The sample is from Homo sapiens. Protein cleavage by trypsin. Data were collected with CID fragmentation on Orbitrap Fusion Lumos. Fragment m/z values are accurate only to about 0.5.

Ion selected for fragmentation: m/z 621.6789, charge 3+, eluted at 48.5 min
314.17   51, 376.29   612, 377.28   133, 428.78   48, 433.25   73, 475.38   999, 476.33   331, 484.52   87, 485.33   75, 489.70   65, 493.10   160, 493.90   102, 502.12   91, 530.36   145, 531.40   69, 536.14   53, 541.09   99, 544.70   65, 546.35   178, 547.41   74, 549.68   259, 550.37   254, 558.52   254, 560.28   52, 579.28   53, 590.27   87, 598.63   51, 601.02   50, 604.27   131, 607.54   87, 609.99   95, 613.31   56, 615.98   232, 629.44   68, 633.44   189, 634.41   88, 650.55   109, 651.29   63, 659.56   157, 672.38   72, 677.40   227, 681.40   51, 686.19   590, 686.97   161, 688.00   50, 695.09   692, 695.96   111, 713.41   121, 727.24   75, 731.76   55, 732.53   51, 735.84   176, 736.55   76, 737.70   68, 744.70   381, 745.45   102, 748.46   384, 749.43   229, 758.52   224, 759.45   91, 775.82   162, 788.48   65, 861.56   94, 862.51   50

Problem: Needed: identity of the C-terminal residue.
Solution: K = lysine.

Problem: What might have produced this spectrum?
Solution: AGNASK[TMT6plex]DEIDSAVK[TMT6plex]
Estimated probability: 99%

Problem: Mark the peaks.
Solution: 475.38: y2 | 695.09: b12++ | 376.29: y1 | 748.46: y5 | 744.70: b13++ | 476.33: y2 isotope | 558.52: b9++ | 749.43: y5 isotope | 758.52: b6 | 633.44: y4 | 546.35: y3 | 659.56: b11++ | 377.28: y1 isotope | 861.56: y6 | 502.12: b8++ | 759.45: b6 isotope | 634.41: y4 isotope | 547.41: y3 isotope | 314.17: b4 | 862.51: y6 isotope

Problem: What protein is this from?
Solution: Tryptophan--tRNA ligase, cytoplasmic (WARS1, P23381), residues 28 to 41.